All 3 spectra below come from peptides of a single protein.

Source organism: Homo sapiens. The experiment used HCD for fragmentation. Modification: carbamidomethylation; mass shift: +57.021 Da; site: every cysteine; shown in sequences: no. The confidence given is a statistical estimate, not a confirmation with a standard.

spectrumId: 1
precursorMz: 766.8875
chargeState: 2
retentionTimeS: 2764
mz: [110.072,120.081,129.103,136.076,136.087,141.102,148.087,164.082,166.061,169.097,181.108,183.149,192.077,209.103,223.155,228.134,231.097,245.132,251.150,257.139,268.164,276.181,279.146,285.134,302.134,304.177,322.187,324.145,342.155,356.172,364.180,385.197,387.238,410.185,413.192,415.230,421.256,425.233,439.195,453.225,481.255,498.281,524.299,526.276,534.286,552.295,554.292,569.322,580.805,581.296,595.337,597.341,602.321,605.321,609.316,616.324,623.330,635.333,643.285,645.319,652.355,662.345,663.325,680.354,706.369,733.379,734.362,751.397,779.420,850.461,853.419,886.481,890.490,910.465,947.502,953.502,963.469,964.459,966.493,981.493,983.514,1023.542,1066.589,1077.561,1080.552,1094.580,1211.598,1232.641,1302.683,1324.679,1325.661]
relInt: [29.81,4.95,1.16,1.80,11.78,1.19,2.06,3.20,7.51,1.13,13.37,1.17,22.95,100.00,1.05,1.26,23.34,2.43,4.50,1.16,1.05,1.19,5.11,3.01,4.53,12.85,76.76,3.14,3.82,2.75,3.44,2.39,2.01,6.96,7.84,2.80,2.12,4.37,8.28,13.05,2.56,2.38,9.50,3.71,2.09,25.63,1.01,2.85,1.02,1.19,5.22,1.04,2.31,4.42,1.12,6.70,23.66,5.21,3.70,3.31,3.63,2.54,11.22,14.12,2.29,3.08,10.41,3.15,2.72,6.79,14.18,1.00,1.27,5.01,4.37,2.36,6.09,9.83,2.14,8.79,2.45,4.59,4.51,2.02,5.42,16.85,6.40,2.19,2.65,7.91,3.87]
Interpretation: AHLMVQPLGFHAPD
Posterior probability: 99%
Identified fragments: Imm-H at 110.072 | Imm-F at 120.081 | int AP-CO at 141.102 | int AP at 169.097 | a2+ at 181.108 | b2+ at 209.103 | int HL-CO at 223.155 | int VQ at 228.134 | y2+ at 231.097 | int LM at 245.132 | int HL at 251.150 | int FH-CO at 257.139 | int PLG at 268.164 | int FH at 285.134 | y3+ at 302.134 | b3-H2O+ at 304.177 | b3+ at 322.187 | int GFH at 342.155 | int FHA at 356.172 | int GFHA at 413.192 | a4+ at 425.233 | y4+ at 439.195 | b4+ at 453.225 | int HLMV at 481.255 | a5+ at 524.299 | b5-H2O+ at 534.286 | b5+ at 552.295 | b11++ at 616.324 | int PLGFHA at 623.330 | y6+ at 643.285 | a6+ at 652.355 | b6-H2O+ at 662.345 | b6-NH3+ at 663.325 | b6+ at 680.354 | y8+ at 853.419 | b8+ at 890.490 | b9+ at 947.502 | y9-H2O+ at 963.469 | y9-NH3+ at 964.459 | a10+ at 1066.589 | b10-NH3+ at 1077.561 | y10+ at 1080.552 | b10+ at 1094.580 | y11+ at 1211.598 | b12+ at 1302.683 | y12+ at 1324.679

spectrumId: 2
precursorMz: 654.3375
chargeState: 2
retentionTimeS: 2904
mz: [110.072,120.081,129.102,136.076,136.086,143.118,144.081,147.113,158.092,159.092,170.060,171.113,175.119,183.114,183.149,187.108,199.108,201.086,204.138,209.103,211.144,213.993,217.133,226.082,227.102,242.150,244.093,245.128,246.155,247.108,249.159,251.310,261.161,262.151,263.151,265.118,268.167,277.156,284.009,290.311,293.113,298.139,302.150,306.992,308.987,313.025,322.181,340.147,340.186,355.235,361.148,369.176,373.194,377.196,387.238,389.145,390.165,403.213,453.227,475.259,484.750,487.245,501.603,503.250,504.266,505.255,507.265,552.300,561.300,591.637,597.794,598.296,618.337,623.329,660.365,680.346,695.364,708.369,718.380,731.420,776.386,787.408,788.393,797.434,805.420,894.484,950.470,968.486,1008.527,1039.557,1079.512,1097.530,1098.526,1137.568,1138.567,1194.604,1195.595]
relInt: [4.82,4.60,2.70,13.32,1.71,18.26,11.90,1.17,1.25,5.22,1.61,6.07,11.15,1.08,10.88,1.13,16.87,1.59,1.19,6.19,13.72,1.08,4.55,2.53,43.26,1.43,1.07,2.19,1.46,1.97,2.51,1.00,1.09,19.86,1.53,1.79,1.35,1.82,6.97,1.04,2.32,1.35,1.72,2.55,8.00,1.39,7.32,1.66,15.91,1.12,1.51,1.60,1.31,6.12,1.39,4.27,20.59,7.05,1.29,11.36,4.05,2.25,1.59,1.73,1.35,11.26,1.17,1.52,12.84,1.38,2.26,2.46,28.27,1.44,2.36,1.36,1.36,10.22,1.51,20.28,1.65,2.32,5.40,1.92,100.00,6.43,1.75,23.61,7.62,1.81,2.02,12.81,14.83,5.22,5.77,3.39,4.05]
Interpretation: LPEYPFGLESR
Posterior probability: 99%
Identified fragments: Imm-F at 120.081 | Imm-Y at 136.076 | int GL-CO at 143.118 | y1-NH3+ at 158.092 | int GL at 171.113 | y1+ at 175.119 | a2+ at 183.149 | int PE-CO at 199.108 | b2+ at 211.144 | int PF-CO at 217.133 | int PE at 227.102 | int PF at 245.128 | y2+ at 262.151 | int EY-CO at 265.118 | int EY at 293.113 | int PFG at 302.150 | b3+ at 340.186 | int PEY at 390.165 | y7++ at 403.213 | a4+ at 475.259 | y8++ at 484.750 | b4+ at 503.250 | y5+ at 561.300 | y10++ at 597.794 | y10++ M+1 at 598.296 | y6+ at 708.369 | y7-H2O+ at 787.408 | y7-NH3+ at 788.393 | y7+ at 805.420 | y8-H2O+ at 950.470 | y8+ at 968.486 | y9-H2O+ at 1079.512 | y9+ at 1097.530 | y9+ M+1 at 1098.526

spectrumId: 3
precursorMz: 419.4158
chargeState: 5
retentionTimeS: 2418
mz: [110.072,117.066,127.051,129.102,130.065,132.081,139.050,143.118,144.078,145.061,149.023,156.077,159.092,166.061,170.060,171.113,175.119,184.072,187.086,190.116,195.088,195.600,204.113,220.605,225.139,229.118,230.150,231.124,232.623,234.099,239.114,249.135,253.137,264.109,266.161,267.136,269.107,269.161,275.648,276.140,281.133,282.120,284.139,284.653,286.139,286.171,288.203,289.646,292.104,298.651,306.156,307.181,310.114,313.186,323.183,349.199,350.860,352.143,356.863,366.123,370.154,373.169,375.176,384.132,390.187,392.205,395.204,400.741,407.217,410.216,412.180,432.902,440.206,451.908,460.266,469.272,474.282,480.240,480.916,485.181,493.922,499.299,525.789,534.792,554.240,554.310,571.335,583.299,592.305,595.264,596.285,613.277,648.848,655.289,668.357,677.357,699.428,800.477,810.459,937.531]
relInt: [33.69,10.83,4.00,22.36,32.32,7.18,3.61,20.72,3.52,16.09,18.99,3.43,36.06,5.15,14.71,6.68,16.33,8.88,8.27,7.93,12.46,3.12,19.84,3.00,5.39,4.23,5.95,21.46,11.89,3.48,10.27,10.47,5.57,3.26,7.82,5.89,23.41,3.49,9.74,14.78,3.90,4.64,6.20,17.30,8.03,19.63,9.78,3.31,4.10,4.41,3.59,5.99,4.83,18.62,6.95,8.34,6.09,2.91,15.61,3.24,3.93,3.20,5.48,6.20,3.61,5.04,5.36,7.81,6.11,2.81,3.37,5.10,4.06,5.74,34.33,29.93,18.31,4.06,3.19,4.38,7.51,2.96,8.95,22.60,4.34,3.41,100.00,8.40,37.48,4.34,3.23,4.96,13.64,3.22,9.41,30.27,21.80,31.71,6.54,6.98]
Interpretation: KHGSWGSGLDMHTKPWIR
Posterior probability: 99%
Identified fragments: Imm-H at 110.072 | int GS-CO at 117.066 | int GS-H2O at 127.051 | int GL-CO at 143.118 | int GS at 145.061 | Imm-W at 159.092 | int GL at 171.113 | y1+ at 175.119 | int HG at 195.088 | int LD at 229.118 | int TK at 230.150 | int HT at 239.114 | b2-NH3+ at 249.135 | int HGS-H2O at 264.109 | b2+ at 266.161 | int MH at 269.107 | int HGS at 282.120 | int PW at 284.139 | int GLD at 286.139 | y4++ at 286.171 | y2+ at 288.203 | b5-H2O++ at 289.646 | b5++ at 298.651 | b3-NH3+ at 306.156 | y7+++ at 313.186 | b3+ at 323.183 | int MHT-H2O at 352.143 | y8+++ at 356.863 | int MHT at 370.154 | int SGLD at 373.169 | int DMH at 384.132 | b4-H2O+ at 392.205 | y9+++ at 395.204 | y6++ at 400.741 | b4+ at 410.216 | y10+++ at 432.902 | y11+++ at 451.908 | y7-H2O++ at 460.266 | y7++ at 469.272 | y3+ at 474.282 | y12+++ at 480.916 | int DMHT at 485.181 | y8-H2O++ at 525.789 | y8++ at 534.792 | y4-NH3+ at 554.310 | y4+ at 571.335 | y9-H2O++ at 583.299 | y9++ at 592.305 | y10++ at 648.848 | y11-H2O++ at 668.357 | y11++ at 677.357 | y5+ at 699.428 | y6+ at 800.477 | y7+ at 937.531

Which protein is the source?
S-methylmethionine--homocysteine S-methyltransferase BHMT2 (BHMT2, Q9H2M3).

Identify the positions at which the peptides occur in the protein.
AHLMVQPLGFHAPD (233-246), LPEYPFGLESR (255-265), KHGSWGSGLDMHTKPWIR (318-335).

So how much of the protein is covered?
The covered part amounts to 43 of 363 residues (12%).